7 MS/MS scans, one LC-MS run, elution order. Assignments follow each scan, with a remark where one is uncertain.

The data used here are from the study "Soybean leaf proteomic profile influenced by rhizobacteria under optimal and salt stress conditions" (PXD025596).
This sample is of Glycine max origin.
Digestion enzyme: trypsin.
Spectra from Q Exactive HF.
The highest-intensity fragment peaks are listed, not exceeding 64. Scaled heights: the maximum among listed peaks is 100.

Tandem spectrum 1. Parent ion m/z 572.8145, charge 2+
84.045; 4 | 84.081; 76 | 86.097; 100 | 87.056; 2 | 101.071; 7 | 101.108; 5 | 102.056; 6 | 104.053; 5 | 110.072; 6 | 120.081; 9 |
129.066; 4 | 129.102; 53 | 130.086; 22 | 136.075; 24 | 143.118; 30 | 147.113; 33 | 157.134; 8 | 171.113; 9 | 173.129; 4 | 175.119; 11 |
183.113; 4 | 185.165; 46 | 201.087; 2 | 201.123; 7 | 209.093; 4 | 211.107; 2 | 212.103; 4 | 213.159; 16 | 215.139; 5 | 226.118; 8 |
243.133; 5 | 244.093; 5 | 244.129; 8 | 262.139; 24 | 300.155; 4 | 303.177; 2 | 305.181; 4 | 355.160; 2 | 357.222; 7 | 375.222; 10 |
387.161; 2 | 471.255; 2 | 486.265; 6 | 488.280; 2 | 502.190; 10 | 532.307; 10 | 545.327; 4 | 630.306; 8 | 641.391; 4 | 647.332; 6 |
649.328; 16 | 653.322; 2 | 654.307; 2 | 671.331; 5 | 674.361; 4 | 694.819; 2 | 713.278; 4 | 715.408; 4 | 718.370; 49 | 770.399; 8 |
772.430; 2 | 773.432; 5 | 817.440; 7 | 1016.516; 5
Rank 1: KDQVEAVIDK [0.99]
Chemical formula: C49H85N13O18
Calculated mass: 1143.6136 Da
Order not shown by the fragments: none
Ion assignments:
84.05 immonium E-H2O
84.08 immonium K-NH3
86.10 immonium L/I
101.07 immonium Q
101.11 a1
102.06 immonium E
129.10 y1-H2O
130.09 y1-NH3
147.11 y1
226.12 b2-H2O
244.13 b2
262.14 y2
300.16 int(VEA)
355.16 b3-NH3
375.22 y3
471.26 b4
545.33 y5
653.32 b6-H2O
654.31 b6-NH3
671.33 b6
674.36 y6
770.40 b7
773.43 y7
1016.52 y9
Probably mixed in: DRDDPNLGLK, 2+, precursor 571.79. Ions: b3 387.16, b4 502.19, y6 641.39, b6 713.28

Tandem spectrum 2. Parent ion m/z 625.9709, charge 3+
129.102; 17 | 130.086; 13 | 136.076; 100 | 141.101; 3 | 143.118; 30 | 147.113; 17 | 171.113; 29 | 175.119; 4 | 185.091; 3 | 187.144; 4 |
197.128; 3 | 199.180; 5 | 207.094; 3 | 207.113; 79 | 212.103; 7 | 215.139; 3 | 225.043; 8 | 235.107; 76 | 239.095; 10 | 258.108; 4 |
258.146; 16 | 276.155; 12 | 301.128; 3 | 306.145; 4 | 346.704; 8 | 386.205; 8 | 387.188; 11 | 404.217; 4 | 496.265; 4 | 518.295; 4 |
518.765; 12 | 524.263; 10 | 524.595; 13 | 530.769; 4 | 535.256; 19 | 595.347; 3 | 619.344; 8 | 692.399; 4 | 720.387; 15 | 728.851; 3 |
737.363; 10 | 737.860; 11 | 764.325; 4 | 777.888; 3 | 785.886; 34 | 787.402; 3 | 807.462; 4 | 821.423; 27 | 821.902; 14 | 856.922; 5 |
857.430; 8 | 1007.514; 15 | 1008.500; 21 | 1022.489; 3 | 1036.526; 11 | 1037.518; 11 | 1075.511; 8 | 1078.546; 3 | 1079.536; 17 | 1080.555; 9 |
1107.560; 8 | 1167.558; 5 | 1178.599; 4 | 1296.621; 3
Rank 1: YAAPNQRPTINDMQEK [0.99]
Chemical formula: C79H126N24O27S
Calculated mass: 1874.8945 Da
Order not shown by the fragments: N5-R7, P8-I10, N11-D12
Ion assignments:
129.10 y1-H2O
130.09 y1-NH3
136.08 immonium Y
147.11 y1
187.14 int(TI-CO)
197.13 int(TI-H2O)
207.11 a2
212.10 int(PN)
215.14 int(TI)
235.11 b2
258.11 int(QE)
258.15 y2-H2O
276.16 y2
306.15 b3
386.21 y3-H2O
387.19 y3-NH3
404.22 y3
496.27 int(PNQR)
524.26 y13^3
524.60 y13^3 M+1
535.26 y4
728.85 y12-NH3^2
737.36 y12^2
737.86 y12^2 M+1
764.33 y6
785.89 y13^2
856.92 y15^2
857.43 y15^2 M+1
1075.51 y9
Probably mixed in: GLAGETTTETLR, 2+, precursor 624.83. Ions: b2 171.11, y1 175.12, y4 518.30, y5 619.34, y6 720.39, y10 1078.55

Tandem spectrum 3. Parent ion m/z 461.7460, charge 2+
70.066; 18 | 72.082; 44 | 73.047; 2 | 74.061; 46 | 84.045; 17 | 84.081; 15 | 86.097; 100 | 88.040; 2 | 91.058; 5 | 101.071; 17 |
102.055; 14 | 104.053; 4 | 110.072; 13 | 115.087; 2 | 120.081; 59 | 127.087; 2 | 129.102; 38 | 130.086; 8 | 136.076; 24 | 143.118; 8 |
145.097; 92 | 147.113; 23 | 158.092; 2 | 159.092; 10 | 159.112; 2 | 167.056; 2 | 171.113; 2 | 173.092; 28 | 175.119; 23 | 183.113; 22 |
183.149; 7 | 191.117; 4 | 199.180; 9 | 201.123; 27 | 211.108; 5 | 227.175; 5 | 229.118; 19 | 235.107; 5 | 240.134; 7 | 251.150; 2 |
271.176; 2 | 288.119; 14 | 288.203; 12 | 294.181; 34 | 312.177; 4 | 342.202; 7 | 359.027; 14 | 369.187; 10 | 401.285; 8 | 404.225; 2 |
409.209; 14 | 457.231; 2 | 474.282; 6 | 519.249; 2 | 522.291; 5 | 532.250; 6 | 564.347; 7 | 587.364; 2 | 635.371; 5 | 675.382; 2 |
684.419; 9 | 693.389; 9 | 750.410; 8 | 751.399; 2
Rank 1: TADLIDFK [0.99]
Chemical formula: C42H67N9O14
Calculated mass: 921.4807 Da
Order not shown by the fragments: T1-A2
Ion assignments:
74.06 a1
84.08 immonium K-NH3
86.10 immonium L/I
88.04 immonium D
120.08 immonium F
129.10 y1-H2O
130.09 y1-NH3
145.10 a2
147.11 y1
173.09 b2
199.18 int(LI-CO)
201.12 int(DL-CO)
227.18 int(LI)
229.12 int(DL)
288.12 b3
294.18 y2
342.20 int(DLI)
409.21 y3
457.23 int(DLID)
522.29 y4
635.37 y5

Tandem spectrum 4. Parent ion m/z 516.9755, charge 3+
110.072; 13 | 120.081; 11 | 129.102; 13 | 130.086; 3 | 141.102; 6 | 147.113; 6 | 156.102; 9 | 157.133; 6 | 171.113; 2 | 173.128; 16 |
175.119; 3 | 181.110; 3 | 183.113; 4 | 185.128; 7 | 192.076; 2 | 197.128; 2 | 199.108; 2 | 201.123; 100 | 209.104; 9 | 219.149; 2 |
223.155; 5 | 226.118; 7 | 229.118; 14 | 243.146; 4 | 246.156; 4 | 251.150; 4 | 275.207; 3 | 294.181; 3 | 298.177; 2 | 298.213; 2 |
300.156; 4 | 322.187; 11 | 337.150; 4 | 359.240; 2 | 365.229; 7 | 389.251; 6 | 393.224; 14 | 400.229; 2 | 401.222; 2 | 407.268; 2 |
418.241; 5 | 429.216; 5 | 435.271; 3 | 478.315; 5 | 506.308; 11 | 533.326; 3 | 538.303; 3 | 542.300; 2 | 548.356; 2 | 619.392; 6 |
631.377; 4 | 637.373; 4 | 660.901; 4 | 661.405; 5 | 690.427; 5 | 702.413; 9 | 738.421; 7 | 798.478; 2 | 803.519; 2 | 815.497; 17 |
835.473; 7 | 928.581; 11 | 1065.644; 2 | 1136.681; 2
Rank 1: DIALAHILALENKK [0.99]
Chemical formula: C70H121N19O20
Calculated mass: 1547.9035 Da
Order not shown by the fragments: D1-I2, L10-E11
Ion assignments:
110.07 immonium H
129.10 y1-H2O
130.09 y1-NH3
147.11 y1
157.13 int(IA-CO)
181.11 int(AH-CO)
185.13 int(IA)
201.12 a2
209.10 int(AH)
223.16 int(HI-CO)
229.12 b2
243.15 int(NK)
251.15 int(HI)
275.21 y2
298.21 int(IAL)
300.16 b3
322.19 int(LAH)
389.25 y3
393.22 int(ALAH)
435.27 int(LAHI)
533.33 y9^2
631.38 y5
660.90 y12^2
661.41 y12^2 M+1
702.41 y6
798.48 y7-NH3
815.50 y7
928.58 y8
1065.64 y9
1136.68 y10

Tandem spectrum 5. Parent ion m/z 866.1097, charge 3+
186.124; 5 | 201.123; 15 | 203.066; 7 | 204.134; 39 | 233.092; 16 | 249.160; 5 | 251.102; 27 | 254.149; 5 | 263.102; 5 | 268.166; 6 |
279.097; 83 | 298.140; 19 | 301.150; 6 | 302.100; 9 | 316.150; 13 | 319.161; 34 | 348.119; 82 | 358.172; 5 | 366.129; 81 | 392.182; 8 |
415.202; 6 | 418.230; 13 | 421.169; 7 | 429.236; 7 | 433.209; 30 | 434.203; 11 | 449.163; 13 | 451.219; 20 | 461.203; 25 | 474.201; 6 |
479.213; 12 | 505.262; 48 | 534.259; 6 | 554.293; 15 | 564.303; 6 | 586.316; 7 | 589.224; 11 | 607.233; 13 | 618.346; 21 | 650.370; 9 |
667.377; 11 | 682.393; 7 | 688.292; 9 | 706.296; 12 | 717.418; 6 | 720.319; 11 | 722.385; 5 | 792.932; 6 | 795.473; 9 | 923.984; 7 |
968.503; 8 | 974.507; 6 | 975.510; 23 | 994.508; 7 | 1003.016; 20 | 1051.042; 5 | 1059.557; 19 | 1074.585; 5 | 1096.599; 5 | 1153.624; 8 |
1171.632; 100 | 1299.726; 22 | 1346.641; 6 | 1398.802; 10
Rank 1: YDSILGTFDADVKPVGSNVISVDGK [0.99]
Chemical formula: C115H182N28O40
Calculated mass: 2595.3068 Da
Order not shown by the fragments: Y1-D2, F8-D9, A10-D11, G16-N18, G24-K25
Ion assignments:
186.12 y2-H2O
201.12 int(SI)
203.07 int(DS)
204.13 y2
251.10 a2
254.15 int(PVG)
263.10 int(FD)
279.10 b2
298.14 int(DSI-H2O)
301.15 y3-H2O
302.10 int(DAD)
316.15 int(DSI)
319.16 y3
348.12 b3-H2O
358.17 int(VGSN)
366.13 b3
418.23 y4
421.17 int(GTFD)
429.24 int(DSIL)
449.16 int(FDAD)
451.22 a4
461.20 b4-H2O
479.21 b4
505.26 y5
554.29 int(PVGSNV)
586.32 y12^2
618.35 y6
650.37 y13^2
717.42 y7
792.93 y16^2
923.98 y18^2
974.51 y19^2
975.51 y10
994.51 y20-NH3^2
1003.02 y20^2
1051.04 y21-NH3^2
1059.56 y21^2
1074.59 y11
1153.62 y12-H2O
1171.63 y12
1299.73 y13
1398.80 y14

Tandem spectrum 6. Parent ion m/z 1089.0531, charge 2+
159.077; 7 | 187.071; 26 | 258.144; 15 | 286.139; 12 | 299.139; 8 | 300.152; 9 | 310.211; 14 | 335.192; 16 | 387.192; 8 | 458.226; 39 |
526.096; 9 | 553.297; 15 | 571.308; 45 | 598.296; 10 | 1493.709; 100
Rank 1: TGVEALIPSDLQGLTDYEQK [0.90]
Chemical formula: C95H153N23O35
Calculated mass: 2176.0899 Da
Order not shown by the fragments: T1-G2, P8-K20
Ion assignments:
159.08 b2
258.14 b3
286.14 int(GVE)
387.19 b4
458.23 b5
553.30 b6-H2O
571.31 b6
1493.71 y13

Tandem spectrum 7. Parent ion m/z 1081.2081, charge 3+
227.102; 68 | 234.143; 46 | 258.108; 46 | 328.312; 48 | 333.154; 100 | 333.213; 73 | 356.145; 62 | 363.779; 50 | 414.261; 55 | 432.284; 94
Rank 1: FANPEEGFQELAADLVDAAVAHC[Carbamidomethyl]QLIVVSK [0.60]
Ion assignments:
227.10 int(PE)
234.14 y2
258.11 int(QE)
333.15 b3
333.21 y3
356.15 int(PEE)
432.28 y4